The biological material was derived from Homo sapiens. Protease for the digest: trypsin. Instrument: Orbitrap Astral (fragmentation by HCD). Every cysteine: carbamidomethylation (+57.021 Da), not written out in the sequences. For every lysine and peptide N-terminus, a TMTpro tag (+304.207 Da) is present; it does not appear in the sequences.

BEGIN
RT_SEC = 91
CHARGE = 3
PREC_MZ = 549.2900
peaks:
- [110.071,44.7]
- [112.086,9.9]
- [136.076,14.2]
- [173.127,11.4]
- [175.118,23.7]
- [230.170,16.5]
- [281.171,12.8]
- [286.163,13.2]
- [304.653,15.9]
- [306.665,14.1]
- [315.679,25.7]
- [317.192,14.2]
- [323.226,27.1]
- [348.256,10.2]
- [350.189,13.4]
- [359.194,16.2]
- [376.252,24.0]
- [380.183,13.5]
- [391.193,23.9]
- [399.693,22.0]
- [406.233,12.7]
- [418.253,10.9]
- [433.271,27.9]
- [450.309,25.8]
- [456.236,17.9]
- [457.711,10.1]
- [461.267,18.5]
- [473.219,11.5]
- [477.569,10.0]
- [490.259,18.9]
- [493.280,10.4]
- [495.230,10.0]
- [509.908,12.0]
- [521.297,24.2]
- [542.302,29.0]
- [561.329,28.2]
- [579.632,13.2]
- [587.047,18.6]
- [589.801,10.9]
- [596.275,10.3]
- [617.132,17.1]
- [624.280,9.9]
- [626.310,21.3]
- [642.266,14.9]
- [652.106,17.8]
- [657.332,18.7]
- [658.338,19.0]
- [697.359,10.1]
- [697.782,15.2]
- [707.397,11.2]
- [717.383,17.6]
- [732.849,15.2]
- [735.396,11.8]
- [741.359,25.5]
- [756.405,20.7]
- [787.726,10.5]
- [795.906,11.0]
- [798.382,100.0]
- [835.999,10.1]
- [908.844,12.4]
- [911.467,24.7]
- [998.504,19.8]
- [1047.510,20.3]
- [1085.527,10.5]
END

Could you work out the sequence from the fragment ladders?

The neutral mass of the precursor (m/z 549.2900, 3+) is 1644.848 Da.

y series (read from the C-terminus; start 19.018, water plus a proton):
y1 175.118: +156.100 = R
y3 391.193: +216.075 = maybe D + T, or E + S; order not shown
y4 490.259: +99.066 = V
y? 741.359: +251.100 = maybe H + N; order not shown
y? 798.382: +57.023 = G
y? 911.467: +113.085 = L/I
y? 998.504: +87.037 = S
y? 1085.527: +87.023 = S
Taking the last y ion from MH+ leaves 560.33 = maybe Q + Q, after taking off the terminal +304.21

b ions: N-terminus first, starting mass one proton (1.007):
b1 376.252: +375.245 = A with the terminal +304.21
b2 433.271: +57.019 = G
b3 561.329: +128.058 = Q
b5 735.396: +174.067 = maybe S + S

Result: AGQSSLG[gap 251.100]V[gap 216.075]R, incomplete where a mass is shown. Any L could be I.

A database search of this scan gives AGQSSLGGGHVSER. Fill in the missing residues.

251.100: GGH, 251.102 by calculation
216.075: SE, 216.075 by calculation
Calculated mass 1644.850 Da; observed 1644.848 Da.

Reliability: 99%
Peak identities: y1 at 175.118, y3 at 391.193, y4 at 490.259, y7 at 741.359, y8 at 798.382, y8 2+ at 399.693, y9 at 911.467, y9 2+ at 456.236, y10 at 998.504, y11 at 1085.527, b1 at 376.252, b2 at 433.271, b3 at 561.329, b5 at 735.396, b5-H2O at 717.383, a1 at 348.256, a5 at 707.397, imm(H) at 110.071, imm(R-NH3) at 112.086